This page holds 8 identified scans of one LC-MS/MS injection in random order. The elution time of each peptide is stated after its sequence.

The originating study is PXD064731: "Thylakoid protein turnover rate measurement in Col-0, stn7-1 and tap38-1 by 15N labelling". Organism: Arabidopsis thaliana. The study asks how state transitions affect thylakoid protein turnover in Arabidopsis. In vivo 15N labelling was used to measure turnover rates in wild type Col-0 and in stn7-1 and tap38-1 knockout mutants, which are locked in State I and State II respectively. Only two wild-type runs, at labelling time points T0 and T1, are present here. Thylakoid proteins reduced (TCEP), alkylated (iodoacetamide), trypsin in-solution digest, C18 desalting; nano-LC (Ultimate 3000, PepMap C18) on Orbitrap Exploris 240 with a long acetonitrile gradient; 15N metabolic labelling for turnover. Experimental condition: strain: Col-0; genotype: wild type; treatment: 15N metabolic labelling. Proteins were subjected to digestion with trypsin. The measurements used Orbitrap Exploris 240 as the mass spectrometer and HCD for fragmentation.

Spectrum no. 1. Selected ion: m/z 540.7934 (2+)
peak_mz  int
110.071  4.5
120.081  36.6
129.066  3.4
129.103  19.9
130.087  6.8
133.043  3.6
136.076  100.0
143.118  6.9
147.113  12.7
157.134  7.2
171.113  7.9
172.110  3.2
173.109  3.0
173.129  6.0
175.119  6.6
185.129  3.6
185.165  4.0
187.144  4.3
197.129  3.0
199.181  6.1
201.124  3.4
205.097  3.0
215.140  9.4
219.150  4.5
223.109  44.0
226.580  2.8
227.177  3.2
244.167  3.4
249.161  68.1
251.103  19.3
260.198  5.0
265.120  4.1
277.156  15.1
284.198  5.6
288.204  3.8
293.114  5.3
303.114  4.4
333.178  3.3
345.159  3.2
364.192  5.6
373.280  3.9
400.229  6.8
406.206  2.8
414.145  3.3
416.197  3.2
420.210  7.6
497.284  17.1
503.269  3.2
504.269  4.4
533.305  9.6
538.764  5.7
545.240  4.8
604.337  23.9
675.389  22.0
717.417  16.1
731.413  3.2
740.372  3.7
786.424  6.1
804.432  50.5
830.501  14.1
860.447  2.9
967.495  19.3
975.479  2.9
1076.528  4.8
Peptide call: LYEAAC(cam)LLK
Confidence: 0.99
Next best: nothing close
Interpreted peaks:
- 147.113: y1+
- 260.198: y2+
- 373.280: y3+
- 675.389: y6+
- 804.432: y7+
- 967.495: y8+
- 277.156: b2+
- 129.103: y1-H2O+
- 130.087: y1-NH3+
- 786.424: y7-H2O+
- 249.161: a2+
- 199.181: internal LL-CO
- 227.177: internal LL
- 265.120: internal YE-CO
- 293.114: internal YE
- 303.114: internal AAC(cam)
- 345.159: internal AC(cam)L
- 416.197: internal AAC(cam)L
- 133.043: Imm-C(cam)
- 136.076: Imm-Y
Another precursor seems to contribute: SYLIAISGEK [z=2] - b2+ 251.103, y3+ 333.178, y4+ 420.210, y7+ 717.417, y8+ 830.501
Eluted at 38.2 min

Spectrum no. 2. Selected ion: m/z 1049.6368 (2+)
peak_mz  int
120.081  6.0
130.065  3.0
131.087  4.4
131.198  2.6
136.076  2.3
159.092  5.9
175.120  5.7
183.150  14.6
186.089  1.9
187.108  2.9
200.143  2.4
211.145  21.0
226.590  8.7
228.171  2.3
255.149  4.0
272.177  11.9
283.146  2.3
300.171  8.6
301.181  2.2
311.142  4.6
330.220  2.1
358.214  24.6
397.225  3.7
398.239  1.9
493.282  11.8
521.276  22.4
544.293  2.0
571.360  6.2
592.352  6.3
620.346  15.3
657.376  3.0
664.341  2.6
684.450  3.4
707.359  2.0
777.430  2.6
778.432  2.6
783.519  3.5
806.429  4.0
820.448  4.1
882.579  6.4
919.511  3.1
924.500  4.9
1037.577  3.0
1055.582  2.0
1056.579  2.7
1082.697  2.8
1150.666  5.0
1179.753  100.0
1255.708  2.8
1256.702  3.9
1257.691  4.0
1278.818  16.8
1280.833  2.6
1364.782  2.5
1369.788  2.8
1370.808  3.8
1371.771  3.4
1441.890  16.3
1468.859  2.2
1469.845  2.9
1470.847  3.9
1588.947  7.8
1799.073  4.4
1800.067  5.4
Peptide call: WLPLFYVPSLVVLPLSVR
Confidence: 0.99
Next best: nothing close
Interpreted peaks:
- 175.120: y1+
- 571.360: y5+
- 684.450: y6+
- 783.519: y7+
- 882.579: y8+
- 1082.697: y10+
- 1179.753: y11+
- 1278.818: y12+
- 1441.890: y13+
- 1588.947: y14+
- 1799.073: y16+
- 300.171: b2+
- 397.225: b3+
- 657.376: b5+
- 820.448: b6+
- 919.511: b7+
- 272.177: a2+
- 183.150: internal LP-CO
- 187.108: internal SV
- 211.145: internal LP
- 283.146: internal FY-CO
- 311.142: internal FY
- 358.214: internal PLF
- 521.276: internal PLFY
- 620.346: internal PLFYV
- 120.081: Imm-F
- 136.076: Imm-Y
- 159.092: Imm-W
- 1800.067: y16+ isotope
Eluted at 106.5 min

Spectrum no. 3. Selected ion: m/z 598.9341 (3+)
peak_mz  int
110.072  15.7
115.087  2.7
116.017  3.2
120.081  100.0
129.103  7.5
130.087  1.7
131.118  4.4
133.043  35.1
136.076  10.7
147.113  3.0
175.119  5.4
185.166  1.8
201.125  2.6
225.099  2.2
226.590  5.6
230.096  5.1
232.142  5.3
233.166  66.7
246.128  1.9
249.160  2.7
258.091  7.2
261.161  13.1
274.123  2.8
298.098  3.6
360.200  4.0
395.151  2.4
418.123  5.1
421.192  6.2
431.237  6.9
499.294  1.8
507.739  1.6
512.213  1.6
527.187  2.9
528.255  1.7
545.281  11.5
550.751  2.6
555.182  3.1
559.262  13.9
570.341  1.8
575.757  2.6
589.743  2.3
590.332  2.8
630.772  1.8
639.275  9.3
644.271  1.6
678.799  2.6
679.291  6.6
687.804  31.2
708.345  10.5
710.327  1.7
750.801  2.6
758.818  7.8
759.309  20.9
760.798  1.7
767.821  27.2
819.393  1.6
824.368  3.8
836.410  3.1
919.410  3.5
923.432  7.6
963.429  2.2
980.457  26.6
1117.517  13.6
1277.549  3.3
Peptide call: FLC(cam)PC(cam)HGSQYNAQGR
Confidence: 0.99
Next best: nothing close
Interpreted peaks:
- 175.119: y1+
- 232.142: y2+
- 360.200: y3+
- 431.237: y4+
- 545.281: y5+
- 708.345: y6+
- 836.410: y7+
- 923.432: y8+
- 980.457: y9+
- 1117.517: y10+
- 559.262: y10++
- 1277.549: y11+
- 639.275: y11++
- 687.804: y12++
- 767.821: y13++
- 512.213: y13+++
- 824.368: y14++
- 261.161: b2+
- 421.192: b3+
- 528.255: y5-NH3+
- 963.429: y9-NH3+
- 550.751: y10-NH3++
- 678.799: y12-H2O++
- 679.291: y12-NH3++
- 758.818: y13-H2O++
- 759.309: y13-NH3++
- 233.166: a2+
- 230.096: internal C(cam)P-CO
- 246.128: internal LC(cam)-CO
- 258.091: internal C(cam)P
- 274.123: internal LC(cam)
- 298.098: internal C(cam)H
- 395.151: internal PC(cam)H
- 418.123: internal C(cam)PC(cam)
- 555.182: internal C(cam)PC(cam)H
- 110.072: Imm-H
- 120.081: Imm-F
- 133.043: Imm-C(cam)
- 136.076: Imm-Y
Eluted at 21.2 min

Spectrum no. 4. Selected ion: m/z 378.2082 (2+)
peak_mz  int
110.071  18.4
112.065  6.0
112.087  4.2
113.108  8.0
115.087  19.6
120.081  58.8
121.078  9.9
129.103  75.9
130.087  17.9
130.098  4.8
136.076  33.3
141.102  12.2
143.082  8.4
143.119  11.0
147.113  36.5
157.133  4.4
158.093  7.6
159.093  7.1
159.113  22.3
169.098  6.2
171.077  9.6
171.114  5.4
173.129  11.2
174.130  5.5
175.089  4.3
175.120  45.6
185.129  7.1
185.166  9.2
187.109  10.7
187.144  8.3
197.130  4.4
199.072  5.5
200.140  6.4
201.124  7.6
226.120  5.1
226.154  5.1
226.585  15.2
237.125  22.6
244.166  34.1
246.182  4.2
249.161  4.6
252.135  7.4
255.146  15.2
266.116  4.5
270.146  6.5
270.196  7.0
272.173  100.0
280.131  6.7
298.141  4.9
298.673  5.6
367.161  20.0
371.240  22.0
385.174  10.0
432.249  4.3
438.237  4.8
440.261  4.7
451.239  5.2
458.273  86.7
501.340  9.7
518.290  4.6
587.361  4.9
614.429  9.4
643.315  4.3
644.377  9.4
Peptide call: (pyro)-QSVSVPR
Confidence: 0.99
Next best: nothing close
Interpreted peaks:
- 175.120: y1+
- 272.173: y2+
- 371.240: y3+
- 458.273: y4+
- 644.377: y6+
- 199.072: b2+
- 298.141: b3+
- 385.174: b4+
- 158.093: y1-NH3+
- 255.146: y2-NH3+
- 440.261: y4-H2O+
- 280.131: b3-H2O+
- 367.161: b4-H2O+
- 171.077: a2+
- 270.146: a3+
- 112.087: Imm-R-NH3
Eluted at 27.7 min

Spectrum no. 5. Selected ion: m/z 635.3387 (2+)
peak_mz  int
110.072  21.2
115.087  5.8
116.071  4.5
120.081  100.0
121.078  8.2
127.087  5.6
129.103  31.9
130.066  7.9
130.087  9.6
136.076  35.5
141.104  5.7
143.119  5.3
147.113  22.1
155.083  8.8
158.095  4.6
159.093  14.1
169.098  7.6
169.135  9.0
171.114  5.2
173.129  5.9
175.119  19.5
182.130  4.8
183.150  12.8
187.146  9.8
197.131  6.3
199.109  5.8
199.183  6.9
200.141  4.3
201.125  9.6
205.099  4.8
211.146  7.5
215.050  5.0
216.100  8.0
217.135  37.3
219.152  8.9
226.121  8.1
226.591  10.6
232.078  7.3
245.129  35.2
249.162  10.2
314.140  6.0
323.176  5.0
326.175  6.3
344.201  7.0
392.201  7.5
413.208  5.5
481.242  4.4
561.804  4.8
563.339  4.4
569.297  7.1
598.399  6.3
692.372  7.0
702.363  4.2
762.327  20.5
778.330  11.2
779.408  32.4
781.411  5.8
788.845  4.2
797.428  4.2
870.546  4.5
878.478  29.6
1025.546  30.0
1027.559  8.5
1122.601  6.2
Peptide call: FPFVSEFLQR
Confidence: 0.99
Next best: nothing close
Interpreted peaks:
- 175.119: y1+
- 692.372: y5+
- 779.408: y6+
- 878.478: y7+
- 1025.546: y8+
- 1122.601: y9+
- 561.804: y9++
- 245.129: b2+
- 392.201: b3+
- 158.095: y1-NH3+
- 217.135: a2+
- 344.201: internal PFV
- 120.081: Imm-F
Eluted at 68.2 min

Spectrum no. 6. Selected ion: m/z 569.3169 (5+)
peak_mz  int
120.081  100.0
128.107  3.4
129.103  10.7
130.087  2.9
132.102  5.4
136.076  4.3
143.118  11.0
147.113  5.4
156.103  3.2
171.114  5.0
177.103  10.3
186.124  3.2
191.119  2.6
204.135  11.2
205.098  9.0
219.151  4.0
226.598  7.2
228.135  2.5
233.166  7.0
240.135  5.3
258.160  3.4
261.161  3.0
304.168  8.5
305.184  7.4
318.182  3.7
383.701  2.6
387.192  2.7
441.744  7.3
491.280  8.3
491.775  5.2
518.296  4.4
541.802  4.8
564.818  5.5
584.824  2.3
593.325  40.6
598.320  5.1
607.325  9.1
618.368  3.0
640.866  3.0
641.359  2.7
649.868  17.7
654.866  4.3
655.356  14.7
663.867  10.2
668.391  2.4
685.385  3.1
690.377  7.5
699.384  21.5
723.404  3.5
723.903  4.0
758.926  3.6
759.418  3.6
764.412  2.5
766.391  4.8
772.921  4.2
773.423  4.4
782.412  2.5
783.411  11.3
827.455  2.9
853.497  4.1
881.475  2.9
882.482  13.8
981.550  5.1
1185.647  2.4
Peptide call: EKELANGRLAMLAFLGFVVQHNVTGK
Confidence: 0.99
Next best: nothing close
Interpreted peaks:
- 147.113: y1+
- 204.135: y2+
- 305.184: y3+
- 518.296: y5+
- 655.356: y6+
- 783.411: y7+
- 882.482: y8+
- 441.744: y8++
- 981.550: y9+
- 491.280: y9++
- 564.818: y10++
- 1185.647: y11+
- 593.325: y11++
- 649.868: y12++
- 723.404: y13++
- 758.926: y14++
- 387.192: b3+
- 541.802: b10++
- 607.325: b11++
- 663.867: b12++
- 699.384: b13++
- 772.921: b14++
- 129.103: y1-H2O+
- 130.087: y1-NH3+
- 186.124: y2-H2O+
- 766.391: y7-NH3+
- 383.701: y7-NH3++
- 640.866: y12-H2O++
- 641.359: y12-NH3++
- 240.135: b2-H2O+
- 598.320: b11-H2O++
- 654.866: b12-H2O++
- 690.377: b13-H2O++
- 764.412: b14-NH3++
- 143.118: internal LG-CO
- 171.114: internal LG
- 177.103: internal GF-CO
- 205.098: internal GF
- 228.135: internal VQ
- 233.166: internal FL-CO
- 261.161: internal FL
- 304.168: internal GFV
- 318.182: internal FLG
- 120.081: Imm-F
- 723.903: y13++ isotope
- 773.423: b14++ isotope
Eluted at 74.1 min

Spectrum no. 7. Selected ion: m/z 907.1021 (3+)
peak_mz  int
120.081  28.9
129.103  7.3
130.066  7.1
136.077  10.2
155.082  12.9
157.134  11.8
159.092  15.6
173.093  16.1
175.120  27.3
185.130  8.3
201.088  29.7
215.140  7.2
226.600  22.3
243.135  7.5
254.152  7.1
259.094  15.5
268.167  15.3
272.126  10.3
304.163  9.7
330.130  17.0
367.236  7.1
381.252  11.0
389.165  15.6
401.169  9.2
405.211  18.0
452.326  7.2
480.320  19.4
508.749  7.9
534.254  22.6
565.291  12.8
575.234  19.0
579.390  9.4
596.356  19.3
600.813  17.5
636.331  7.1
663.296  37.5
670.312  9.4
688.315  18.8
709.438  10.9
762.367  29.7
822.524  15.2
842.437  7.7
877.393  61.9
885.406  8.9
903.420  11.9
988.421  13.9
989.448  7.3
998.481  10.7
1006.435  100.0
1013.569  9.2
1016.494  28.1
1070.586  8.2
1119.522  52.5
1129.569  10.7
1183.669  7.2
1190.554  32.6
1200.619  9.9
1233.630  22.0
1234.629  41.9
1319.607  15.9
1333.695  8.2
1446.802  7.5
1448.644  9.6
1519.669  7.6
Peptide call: ATDTGEIGSALLAAEEAIEDVEETER
Confidence: 0.99
Next best: nothing close
Interpreted peaks:
- 175.120: y1+
- 304.163: y2+
- 405.211: y3+
- 534.254: y4+
- 663.296: y5+
- 762.367: y6+
- 877.393: y7+
- 1006.435: y8+
- 1119.522: y9+
- 1190.554: y10+
- 1319.607: y11+
- 1448.644: y12+
- 1519.669: y13+
- 173.093: b2+
- 389.165: b4+
- 575.234: b6+
- 688.315: b7+
- 1016.494: b11+
- 1129.569: b12+
- 1200.619: b13+
- 988.421: y8-H2O+
- 155.082: b2-H2O+
- 670.312: b7-H2O+
- 885.406: b10-H2O+
- 998.481: b11-H2O+
- 157.134: internal AL-CO
- 185.130: internal AL
- 201.088: internal AE
- 215.140: internal EI-CO
- 243.135: internal EI
- 259.094: internal EE
- 272.126: internal AAE
- 330.130: internal AEE
- 401.169: internal AAEE
Eluted at 98.6 min

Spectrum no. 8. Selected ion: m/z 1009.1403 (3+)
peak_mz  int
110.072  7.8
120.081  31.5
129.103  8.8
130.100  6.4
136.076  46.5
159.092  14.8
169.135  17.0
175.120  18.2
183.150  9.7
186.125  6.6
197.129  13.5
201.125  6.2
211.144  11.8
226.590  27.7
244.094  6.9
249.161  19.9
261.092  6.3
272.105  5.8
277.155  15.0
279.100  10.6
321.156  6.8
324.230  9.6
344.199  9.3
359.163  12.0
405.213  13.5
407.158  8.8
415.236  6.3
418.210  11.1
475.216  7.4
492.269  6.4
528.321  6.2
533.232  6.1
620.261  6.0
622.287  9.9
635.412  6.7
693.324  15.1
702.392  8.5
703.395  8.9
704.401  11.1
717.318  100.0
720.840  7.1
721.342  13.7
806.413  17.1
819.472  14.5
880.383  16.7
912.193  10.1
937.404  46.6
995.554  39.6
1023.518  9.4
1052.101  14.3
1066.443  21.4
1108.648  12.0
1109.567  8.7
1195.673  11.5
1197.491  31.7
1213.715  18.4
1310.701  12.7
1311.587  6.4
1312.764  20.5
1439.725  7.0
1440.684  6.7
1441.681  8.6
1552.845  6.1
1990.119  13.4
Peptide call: YDPVFALGFVTVYDQLMEGYPSDQDR
Confidence: 0.99
Next best: nothing close
Interpreted peaks:
- 175.120: y1+
- 418.210: y3+
- 533.232: y4+
- 620.261: y5+
- 717.318: y6+
- 359.163: y6++
- 880.383: y7+
- 937.404: y8+
- 1066.443: y9+
- 1197.491: y10+
- 279.100: b2+
- 475.216: b4+
- 622.287: b5+
- 693.324: b6+
- 806.413: b7+
- 1109.567: b10+
- 261.092: b2-H2O+
- 169.135: internal PV-CO
- 197.129: internal PV
- 201.125: internal VT
- 244.094: internal DQ
- 344.199: internal PVF
- 405.213: internal GFVT
- 407.158: internal YDQ
- 415.236: internal PVFA
- 528.321: internal PVFAL
- 120.081: Imm-F
- 136.076: Imm-Y
Eluted at 103.3 min